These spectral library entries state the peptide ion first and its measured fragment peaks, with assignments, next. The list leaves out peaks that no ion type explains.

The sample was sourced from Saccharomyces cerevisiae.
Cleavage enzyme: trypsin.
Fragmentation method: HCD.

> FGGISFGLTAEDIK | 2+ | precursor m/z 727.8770
mz:120.081 ab:100 = imm F; mz:129.103 ab:27 = y1-H2O; mz:130.087 ab:17 = y1-NH3; mz:147.114 ab:36 = y1; mz:201.124 ab:8 = IS internal; mz:205.098 ab:31 = b2
mz:207.114 ab:11 = SF-CO internal; mz:235.110 ab:9 = SF internal; mz:258.146 ab:11 = GIS internal; mz:260.199 ab:17 = y2; mz:262.120 ab:90 = b3; mz:292.134 ab:8 = SFG internal
mz:375.220 ab:8 = y3; mz:417.163 ab:9 = TAED internal; mz:444.222 ab:12 = b5-H2O; mz:504.267 ab:10 = y4; mz:575.312 ab:19 = y5; mz:591.297 ab:9 = b6-H2O
mz:676.353 ab:31 = y6; mz:719.359 ab:7 = prec-NH3++; mz:789.444 ab:9 = y7; mz:846.461 ab:65 = y8; mz:993.525 ab:37 = y9; mz:1062.549 ab:7 = y10-H2O
mz:1080.564 ab:79 = y10; mz:1193.654 ab:8 = y11
Confidence in the match: strong

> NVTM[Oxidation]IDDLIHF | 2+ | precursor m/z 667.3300
mz:110.072 ab:39 = imm H; mz:120.081 ab:30 = imm F; mz:186.124 ab:100 = a2; mz:197.093 ab:4 = b2-NH3; mz:214.120 ab:31 = b2; mz:249.092 ab:13 = TM[Oxidation] internal
mz:285.137 ab:8 = y2-H2O; mz:297.158 ab:11 = b3-H2O; mz:303.147 ab:61 = y2; mz:315.169 ab:5 = b3; mz:344.147 ab:11 = IDD internal; mz:416.232 ab:7 = y3
mz:444.190 ab:6 = b4-H2O; mz:457.229 ab:4 = IDDL internal; mz:491.185 ab:5 = M[Oxidation]IDD internal; mz:644.340 ab:6 = y5; mz:759.373 ab:16 = y6; mz:872.460 ab:19 = y7
mz:955.490 ab:8 = y8-CH4SO; mz:1056.545 ab:13 = y9-CH4SO; mz:1120.542 ab:12 = y9
Confidence in the match: very strong